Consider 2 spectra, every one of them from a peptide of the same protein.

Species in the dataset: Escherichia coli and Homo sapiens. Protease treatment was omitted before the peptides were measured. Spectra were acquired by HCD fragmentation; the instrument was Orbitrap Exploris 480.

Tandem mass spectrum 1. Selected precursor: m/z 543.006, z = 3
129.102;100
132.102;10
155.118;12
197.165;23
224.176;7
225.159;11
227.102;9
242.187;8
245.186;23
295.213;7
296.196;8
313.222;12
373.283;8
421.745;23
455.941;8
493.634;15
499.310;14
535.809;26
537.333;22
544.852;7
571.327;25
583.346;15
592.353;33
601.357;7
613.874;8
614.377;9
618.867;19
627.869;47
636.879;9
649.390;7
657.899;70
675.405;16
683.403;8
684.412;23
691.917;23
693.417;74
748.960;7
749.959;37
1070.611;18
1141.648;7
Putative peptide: KLAPEFAKRNVKLI
Conf.: confident, 99%
Assigned peaks:
129.102;100 "n/a"
132.102;10 "y1+"
155.118;12 "n/a"
197.165;23 "n/a"
224.176;7 "b2-H2O+"
225.159;11 "b2-NH3+"
227.102;9 "internal PE"
242.187;8 "b2+"
245.186;23 "y2+"
295.213;7 "b3-H2O+"
296.196;8 "b3-NH3+"
313.222;12 "b3+"
373.283;8 "y3+"
421.745;23 "n/a"
455.941;8 "n/a"
493.634;15 "n/a"
499.310;14 "n/a"
535.809;26 "n/a"
537.333;22 "parent-NH3+++"
544.852;7 "y9++"
571.327;25 "n/a"
583.346;15 "n/a"
592.353;33 "n/a"
601.357;7 "n/a"
613.874;8 "n/a"
614.377;9 "n/a"
618.867;19 "b11-H2O++"
627.869;47 "b11++"
636.879;9 "n/a"
649.390;7 "y11-NH3++"
657.899;70 "y11++"
675.405;16 "n/a"
683.403;8 "b12-NH3++"
684.412;23 "y12-H2O++"
691.917;23 "b12++"
693.417;74 "y12++"
748.960;7 "n/a"
749.959;37 "y13++"
1070.611;18 "n/a"
1141.648;7 "n/a"

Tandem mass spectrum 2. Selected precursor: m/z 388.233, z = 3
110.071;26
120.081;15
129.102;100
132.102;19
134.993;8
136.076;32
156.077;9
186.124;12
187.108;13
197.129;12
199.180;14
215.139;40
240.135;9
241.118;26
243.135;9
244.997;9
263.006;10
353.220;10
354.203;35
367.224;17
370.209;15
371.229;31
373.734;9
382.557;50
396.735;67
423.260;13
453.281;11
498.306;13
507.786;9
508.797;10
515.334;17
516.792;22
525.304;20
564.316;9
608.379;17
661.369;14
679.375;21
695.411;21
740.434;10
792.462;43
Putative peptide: KELPSGKKYL
Conf.: confident, 99%
Assigned peaks:
110.071;26 "n/a"
120.081;15 "n/a"
129.102;100 "n/a"
132.102;19 "y1+"
134.993;8 "n/a"
136.076;32 "imm. Y"
156.077;9 "n/a"
186.124;12 "internal GK"
187.108;13 "n/a"
197.129;12 "n/a"
199.180;14 "n/a"
215.139;40 "internal EL-CO"
240.135;9 "b2-H2O+"
241.118;26 "b2-NH3+"
243.135;9 "internal EL"
244.997;9 "n/a"
263.006;10 "n/a"
353.220;10 "b3-H2O+"
354.203;35 "b3-NH3+"
367.224;17 "n/a"
370.209;15 "internal PSGK"
371.229;31 "b3+"
373.734;9 "n/a"
382.557;50 "parent-NH3+++"
396.735;67 "y7++"
423.260;13 "y3+"
453.281;11 "y8++"
498.306;13 "internal PSGKK"
507.786;9 "b9-NH3++"
508.797;10 "y9-H2O++"
515.334;17 "n/a"
516.792;22 "n/a"
525.304;20 "n/a"
564.316;9 "n/a"
608.379;17 "y5+"
661.369;14 "internal PSGKKY"
679.375;21 "n/a"
695.411;21 "y6+"
740.434;10 "b7+"
792.462;43 "y7+"

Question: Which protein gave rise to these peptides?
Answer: Peroxiredoxin-6 (PRDX6, P30041, Homo sapiens).

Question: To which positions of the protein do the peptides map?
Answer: KLAPEFAKRNVKLI (56-69), KELPSGKKYL (209-218).

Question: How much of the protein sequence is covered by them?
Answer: They cover 24 of 224 residues (11%).